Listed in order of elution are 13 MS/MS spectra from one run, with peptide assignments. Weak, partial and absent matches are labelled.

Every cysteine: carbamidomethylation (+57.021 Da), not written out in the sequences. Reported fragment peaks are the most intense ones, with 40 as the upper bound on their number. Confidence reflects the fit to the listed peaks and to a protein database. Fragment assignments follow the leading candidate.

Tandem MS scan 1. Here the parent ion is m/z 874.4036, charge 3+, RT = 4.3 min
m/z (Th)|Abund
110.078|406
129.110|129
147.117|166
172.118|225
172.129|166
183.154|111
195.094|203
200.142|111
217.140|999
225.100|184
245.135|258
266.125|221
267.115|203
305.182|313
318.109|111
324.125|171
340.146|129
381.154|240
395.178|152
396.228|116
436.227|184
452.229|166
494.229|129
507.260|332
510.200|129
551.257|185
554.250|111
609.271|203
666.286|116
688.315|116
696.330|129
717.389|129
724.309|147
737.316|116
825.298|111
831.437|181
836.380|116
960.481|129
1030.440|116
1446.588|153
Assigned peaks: y1 (147.117) | y2-H2O (200.142) | a2 (217.140) | b2 (245.135) | int(AGH) (266.125) | y3 (305.182) | int(GHE) (324.125) | int(HEN) (381.154) | int(NPIA) (396.228) | y4 (436.227) | y5 (507.260) | b12²⁺ (609.271) | y7 (717.389) | y8 (831.437) | y9 (960.481)
Putative peptide: MIVDAGHEVGAHGYSHENPIAMSAK (90%)

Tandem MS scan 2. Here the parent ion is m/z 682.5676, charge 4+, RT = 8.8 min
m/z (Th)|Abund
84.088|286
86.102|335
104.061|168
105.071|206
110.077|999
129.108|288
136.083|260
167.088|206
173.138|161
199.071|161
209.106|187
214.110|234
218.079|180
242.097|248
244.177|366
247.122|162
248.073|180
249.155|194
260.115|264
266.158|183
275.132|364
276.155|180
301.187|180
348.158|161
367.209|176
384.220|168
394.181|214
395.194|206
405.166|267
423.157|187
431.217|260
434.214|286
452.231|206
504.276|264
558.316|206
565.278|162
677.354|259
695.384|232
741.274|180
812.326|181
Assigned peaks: b2 (248.073) | y4-H2O (384.220) | y6 (558.316) | y7-H2O (677.354) | y7 (695.384) | b6 (741.274) | b7 (812.326)
Putative peptide: SCELNHAEGCMVLGSLHHHGVGTPK (60%)

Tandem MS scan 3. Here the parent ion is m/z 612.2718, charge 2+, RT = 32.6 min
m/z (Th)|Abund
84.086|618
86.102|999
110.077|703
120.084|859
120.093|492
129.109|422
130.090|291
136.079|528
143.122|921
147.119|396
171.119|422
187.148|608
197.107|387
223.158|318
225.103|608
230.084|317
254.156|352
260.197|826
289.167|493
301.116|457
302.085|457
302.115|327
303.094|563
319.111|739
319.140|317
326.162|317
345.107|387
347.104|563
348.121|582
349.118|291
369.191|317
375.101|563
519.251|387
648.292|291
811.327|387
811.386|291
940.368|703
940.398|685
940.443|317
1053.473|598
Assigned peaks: a1 (120.084) | y1-NH3 (130.090) | y2 (260.197)
Putative peptide: FDDNDLEDLK (60%)

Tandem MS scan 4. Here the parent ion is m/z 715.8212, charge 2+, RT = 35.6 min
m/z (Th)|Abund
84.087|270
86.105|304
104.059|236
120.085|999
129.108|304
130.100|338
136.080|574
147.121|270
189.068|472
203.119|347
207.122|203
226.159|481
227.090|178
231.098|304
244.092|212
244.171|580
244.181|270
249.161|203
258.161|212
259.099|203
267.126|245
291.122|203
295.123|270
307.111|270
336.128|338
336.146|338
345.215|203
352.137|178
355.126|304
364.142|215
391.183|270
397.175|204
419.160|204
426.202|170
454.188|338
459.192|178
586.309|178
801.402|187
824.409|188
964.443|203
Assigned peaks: b2 (189.068) | y2 (244.171) | b3 (336.146) | y6 (586.309) | y8 (801.402) | y9 (964.443)
Putative peptide: MGFMYSQGDAVPK (99%)

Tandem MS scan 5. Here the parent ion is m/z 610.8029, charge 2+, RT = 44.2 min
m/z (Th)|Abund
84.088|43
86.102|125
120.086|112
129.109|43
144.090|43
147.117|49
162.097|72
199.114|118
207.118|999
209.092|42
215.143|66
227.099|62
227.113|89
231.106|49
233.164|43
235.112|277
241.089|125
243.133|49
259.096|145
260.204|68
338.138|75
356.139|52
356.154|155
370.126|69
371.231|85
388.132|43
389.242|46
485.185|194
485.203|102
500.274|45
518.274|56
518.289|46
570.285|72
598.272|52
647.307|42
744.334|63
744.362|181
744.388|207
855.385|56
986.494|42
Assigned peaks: y1 (147.117) | a2 (207.118) | int(LE-CO) (215.143) | b2 (235.112) | int(EE-H2O) (241.089) | int(LE) (243.133) | int(EE) (259.096) | y2 (260.204) | int(EPE-H2O) (338.138) | int(EPE) (356.154) | y3-H2O (371.231) | y3 (389.242) | y4-H2O (500.274) | y4 (518.289) | int(PEEEL) (598.272) | y5 (647.307) | y6 (744.388) | y7-H2O (855.385) | y8 (986.494)
Putative peptide: SFLEPEEELK (99%)

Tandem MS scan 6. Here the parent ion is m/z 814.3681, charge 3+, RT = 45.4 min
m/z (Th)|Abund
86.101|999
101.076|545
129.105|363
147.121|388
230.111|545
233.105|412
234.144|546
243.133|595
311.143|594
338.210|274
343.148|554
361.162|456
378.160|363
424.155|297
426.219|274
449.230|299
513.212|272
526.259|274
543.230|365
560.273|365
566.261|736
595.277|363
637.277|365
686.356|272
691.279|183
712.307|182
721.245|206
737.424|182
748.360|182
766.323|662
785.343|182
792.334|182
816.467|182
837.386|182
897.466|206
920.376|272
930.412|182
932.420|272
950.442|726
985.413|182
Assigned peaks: b3-H2O (343.148) | b3 (361.162) | y3 (378.160) | b5-NH3 (543.230) | y5 (566.261) | y11-H2O²⁺ (595.277) | y6 (637.277) | b6 (691.279) | y7 (766.323) | b7 (792.334) | b8 (920.376) | y9-H2O (932.420) | y9 (950.442)
Putative peptide: MTQAQMTQLSNQEALEASTCAK (90%)

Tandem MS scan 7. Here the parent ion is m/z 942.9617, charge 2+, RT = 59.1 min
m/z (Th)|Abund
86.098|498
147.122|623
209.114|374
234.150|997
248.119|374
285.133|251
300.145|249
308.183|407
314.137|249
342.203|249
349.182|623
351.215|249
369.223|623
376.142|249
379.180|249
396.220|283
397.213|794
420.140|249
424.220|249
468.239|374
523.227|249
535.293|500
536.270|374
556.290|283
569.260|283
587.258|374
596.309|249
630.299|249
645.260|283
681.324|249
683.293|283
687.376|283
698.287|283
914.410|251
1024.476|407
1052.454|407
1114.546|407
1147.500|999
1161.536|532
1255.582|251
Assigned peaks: Imm-L/I (86.098) | y2 (234.150) | int(LLD) (342.203) | y3 (349.182) | a4 (369.223) | b4 (397.213) | b5 (468.239) | b6 (596.309)
Putative peptide: [Gln->pyro-Glu]-QATLAQQHATNYLLDSK (90%)

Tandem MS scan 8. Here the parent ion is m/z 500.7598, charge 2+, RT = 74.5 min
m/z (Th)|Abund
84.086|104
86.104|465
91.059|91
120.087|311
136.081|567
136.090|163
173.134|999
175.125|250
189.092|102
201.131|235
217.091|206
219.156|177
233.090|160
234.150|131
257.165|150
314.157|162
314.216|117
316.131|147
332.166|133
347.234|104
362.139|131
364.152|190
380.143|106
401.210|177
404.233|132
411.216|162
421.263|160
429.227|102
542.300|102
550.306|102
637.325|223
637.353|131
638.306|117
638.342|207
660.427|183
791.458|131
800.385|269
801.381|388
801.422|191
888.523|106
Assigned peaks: Imm-Y (136.081) | a2 (173.134) | y1 (175.125) | b2 (201.131) | y2-NH3 (257.165) | int(SEF) (364.152) | y3-NH3 (404.233) | y3 (421.263) | y4 (550.306) | y5 (637.325) | y6 (800.385)
Putative peptide: SLYSEFVR (99%)

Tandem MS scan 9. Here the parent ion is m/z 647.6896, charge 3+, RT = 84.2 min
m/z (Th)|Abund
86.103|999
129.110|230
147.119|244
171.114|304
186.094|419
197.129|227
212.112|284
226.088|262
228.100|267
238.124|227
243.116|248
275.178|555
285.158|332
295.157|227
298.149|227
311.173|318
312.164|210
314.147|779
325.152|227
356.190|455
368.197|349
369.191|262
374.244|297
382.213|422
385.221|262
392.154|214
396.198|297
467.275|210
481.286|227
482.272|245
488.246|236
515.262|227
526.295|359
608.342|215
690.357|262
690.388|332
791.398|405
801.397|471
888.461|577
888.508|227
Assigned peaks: b2 (171.114) | y3 (275.178) | int(NAV) (285.158) | int(GANA) (314.147) | b4 (356.190) | y4 (374.244) | b6 (526.295) | b7-NH3 (608.342) | y8 (690.388) | y9 (791.398) | y10 (888.461)
Putative peptide: IGANAVVLSDLPTGSTAVGAK (90%)

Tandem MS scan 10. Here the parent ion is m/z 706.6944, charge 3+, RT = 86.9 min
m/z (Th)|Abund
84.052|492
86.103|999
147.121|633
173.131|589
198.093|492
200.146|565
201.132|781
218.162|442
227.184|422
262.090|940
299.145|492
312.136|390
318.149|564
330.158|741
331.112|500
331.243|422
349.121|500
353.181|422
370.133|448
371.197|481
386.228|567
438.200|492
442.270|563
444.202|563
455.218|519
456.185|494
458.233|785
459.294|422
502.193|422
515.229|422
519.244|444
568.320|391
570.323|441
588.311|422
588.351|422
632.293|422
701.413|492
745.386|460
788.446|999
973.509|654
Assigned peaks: b3 (318.149) | int(SLE) (330.158) | y3 (331.243) | int(M[Oxidation]NS) (349.121) | int(LEQ-H2O) (353.181) | int(LEQ) (371.197) | y7-NH3²⁺ (386.228) | y4-NH3 (442.270) | b5-CH4SO (455.218) | y4 (459.294) | b5-NH3 (502.193) | y5-H2O (570.323) | y5 (588.351) | b6 (632.293) | y6 (701.413) | b7 (745.386) | y7 (788.446) | y9 (973.509)
Putative peptide: GLM[Oxidation]NSILAQNSGQSLEQIAK (90%)

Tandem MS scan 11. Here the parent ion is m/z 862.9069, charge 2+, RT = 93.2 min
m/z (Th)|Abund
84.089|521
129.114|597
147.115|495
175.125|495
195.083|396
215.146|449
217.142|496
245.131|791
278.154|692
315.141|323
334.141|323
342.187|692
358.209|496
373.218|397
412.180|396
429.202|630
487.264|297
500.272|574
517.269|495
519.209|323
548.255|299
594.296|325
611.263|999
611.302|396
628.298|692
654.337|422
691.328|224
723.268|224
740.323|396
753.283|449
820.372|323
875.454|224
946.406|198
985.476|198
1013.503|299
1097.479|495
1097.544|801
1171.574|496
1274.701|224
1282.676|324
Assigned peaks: y1 (147.115) | y2 (278.154) | int(EGF) (334.141) | int(PFL) (358.209) | b4-NH3 (412.180) | b4 (429.202) | b6-NH3 (611.263) | y5 (611.302) | b6 (628.298) | y6 (740.323) | b9 (985.476) | y9 (1097.544) | b11 (1171.574)
Putative peptide: KGNEAQPFLEGFEMK (99%)

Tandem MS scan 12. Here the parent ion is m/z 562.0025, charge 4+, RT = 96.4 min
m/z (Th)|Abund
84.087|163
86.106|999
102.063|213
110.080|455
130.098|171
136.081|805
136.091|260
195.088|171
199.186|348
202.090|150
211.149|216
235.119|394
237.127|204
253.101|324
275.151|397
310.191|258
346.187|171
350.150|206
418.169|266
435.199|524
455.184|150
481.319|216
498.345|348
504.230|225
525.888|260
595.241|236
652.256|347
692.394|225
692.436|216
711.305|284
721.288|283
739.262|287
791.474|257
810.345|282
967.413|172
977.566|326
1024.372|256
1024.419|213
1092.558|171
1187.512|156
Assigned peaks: y3²⁺ (237.127) | y2 (310.191) | b3-NH3 (418.169) | b3 (435.199) | b4 (595.241) | b5 (652.256) | a6 (711.305) | b6-H2O (721.288) | b6 (739.262) | b8 (967.413) | b9 (1024.419) | b10 (1187.512)
Putative peptide: RYDCGSVEGYIEASNAYYK (90%)

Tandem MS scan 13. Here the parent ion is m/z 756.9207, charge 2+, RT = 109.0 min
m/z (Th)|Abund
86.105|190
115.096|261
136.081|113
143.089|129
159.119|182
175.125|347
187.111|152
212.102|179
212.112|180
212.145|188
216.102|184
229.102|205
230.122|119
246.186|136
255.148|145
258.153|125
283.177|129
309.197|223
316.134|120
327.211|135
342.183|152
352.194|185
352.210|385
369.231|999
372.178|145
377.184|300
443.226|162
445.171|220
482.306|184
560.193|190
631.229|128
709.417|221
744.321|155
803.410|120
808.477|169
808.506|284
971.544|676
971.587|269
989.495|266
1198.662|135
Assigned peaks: y1 (175.125) | y2-NH3 (255.148) | int(NNL) (342.183) | y3-NH3 (352.194) | y3 (369.231) | int(YVN) (377.184) | int(TNNL) (443.226) | y4 (482.306) | y6 (709.417) | y7 (808.506) | y8 (971.587) | y10 (1198.662)
Putative peptide: VTNNLYVNLLPPR (65%) or VTNNIYVNLLPPR (35%)

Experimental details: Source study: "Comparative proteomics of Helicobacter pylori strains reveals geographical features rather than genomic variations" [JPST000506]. The enzyme used for digestion was trypsin.